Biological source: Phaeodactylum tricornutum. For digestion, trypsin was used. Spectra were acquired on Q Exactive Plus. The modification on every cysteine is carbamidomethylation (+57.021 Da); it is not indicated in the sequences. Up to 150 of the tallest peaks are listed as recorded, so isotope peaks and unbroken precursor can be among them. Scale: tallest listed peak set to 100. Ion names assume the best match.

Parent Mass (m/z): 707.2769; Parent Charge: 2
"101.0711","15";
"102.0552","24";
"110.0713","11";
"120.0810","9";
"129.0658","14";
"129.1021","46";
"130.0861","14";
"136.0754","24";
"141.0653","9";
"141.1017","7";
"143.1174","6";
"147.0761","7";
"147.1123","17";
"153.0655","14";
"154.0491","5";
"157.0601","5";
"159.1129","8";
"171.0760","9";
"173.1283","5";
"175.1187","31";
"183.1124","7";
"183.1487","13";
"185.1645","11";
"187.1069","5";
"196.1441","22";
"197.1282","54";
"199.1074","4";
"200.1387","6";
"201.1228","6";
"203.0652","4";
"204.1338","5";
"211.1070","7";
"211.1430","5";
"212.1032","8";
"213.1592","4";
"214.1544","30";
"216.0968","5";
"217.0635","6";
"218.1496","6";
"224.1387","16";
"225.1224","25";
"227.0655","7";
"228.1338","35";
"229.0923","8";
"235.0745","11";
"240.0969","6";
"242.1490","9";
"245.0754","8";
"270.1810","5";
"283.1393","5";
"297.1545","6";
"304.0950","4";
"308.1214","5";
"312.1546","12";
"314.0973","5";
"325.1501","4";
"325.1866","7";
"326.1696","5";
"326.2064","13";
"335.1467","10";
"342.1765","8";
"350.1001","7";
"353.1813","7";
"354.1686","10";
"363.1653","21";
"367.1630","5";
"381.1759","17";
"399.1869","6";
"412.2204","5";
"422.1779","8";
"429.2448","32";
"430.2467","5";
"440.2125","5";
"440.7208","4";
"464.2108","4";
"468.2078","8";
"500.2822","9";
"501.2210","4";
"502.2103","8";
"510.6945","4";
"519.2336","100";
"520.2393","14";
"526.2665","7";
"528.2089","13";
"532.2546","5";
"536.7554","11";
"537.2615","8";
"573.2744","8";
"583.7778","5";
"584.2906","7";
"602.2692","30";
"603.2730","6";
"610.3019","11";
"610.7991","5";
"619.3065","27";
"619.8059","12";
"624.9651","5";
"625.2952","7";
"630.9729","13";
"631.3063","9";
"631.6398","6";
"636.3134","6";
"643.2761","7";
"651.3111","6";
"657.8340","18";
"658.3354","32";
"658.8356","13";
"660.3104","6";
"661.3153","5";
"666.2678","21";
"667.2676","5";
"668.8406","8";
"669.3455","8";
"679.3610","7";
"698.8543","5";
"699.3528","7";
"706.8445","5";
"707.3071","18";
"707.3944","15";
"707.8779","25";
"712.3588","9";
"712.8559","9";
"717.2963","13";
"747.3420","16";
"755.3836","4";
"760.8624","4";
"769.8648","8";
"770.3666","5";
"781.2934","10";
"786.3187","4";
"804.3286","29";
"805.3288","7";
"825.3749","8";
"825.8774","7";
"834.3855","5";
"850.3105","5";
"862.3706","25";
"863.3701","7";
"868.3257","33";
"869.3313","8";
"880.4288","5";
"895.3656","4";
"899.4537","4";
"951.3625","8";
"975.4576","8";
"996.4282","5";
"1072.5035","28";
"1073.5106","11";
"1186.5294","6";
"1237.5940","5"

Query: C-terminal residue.
R = arginine.

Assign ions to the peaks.
175.1187 [y1], 335.1467 [y2], 422.1779 [y3], 519.2336 [y4], 666.2678 [y5], 781.2934 [y6], 868.3257 [y7], 225.1224 [b2], 312.1546 [b3], 399.1869 [b4], 501.2210 [y4-H2O], 502.2103 [y4-NH3], 602.2692 [y5-CH4SO], 717.2963 [y6-CH4SO], 804.3286 [y7-CH4SO], 850.3105 [y7-H2O], 951.3625 [y8-CH4SO], 381.1759 [b4-H2O], 528.2089 [b5-H2O], 197.1282 [a2], 350.1001 [int. M[+15.9949]SD], 101.0711 [immonium Q], 520.2393 [y4 isotope], 603.2730 [y5-CH4SO isotope], 667.2676 [y5 isotope], 805.3288 [y7-CH4SO isotope], 869.3313 [y7 isotope]

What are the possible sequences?
1. [-17.0265]-QLSSM[+15.9949]SDM[+15.9949]PSCR (secure)

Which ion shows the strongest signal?
m/z 519.2336 is labelled y4, which refers to the last 4 residues (PSCR), charge 1+.

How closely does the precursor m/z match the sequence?
Since the calculated m/z is 707.2758, the error works out to +1.6 ppm.

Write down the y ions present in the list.
y1, y2, y3, y4, y5, y6 and y7.